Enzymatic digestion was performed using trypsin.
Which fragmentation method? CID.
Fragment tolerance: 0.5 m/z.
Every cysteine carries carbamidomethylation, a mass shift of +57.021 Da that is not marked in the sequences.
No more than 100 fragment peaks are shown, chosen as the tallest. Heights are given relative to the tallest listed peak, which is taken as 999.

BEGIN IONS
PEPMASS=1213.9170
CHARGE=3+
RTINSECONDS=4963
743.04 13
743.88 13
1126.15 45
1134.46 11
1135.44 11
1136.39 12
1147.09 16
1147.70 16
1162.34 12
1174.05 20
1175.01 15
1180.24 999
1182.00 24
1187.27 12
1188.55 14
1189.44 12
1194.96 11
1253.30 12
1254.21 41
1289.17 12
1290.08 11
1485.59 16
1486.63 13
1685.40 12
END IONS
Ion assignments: no ion series assigned
Interpretation: VVWSDSFEIAAPSDSYLSAEPGQDVTLTCQLPR at M+1 (50%)
Precursor neutral mass: 3638.729 Da (M+1 peak)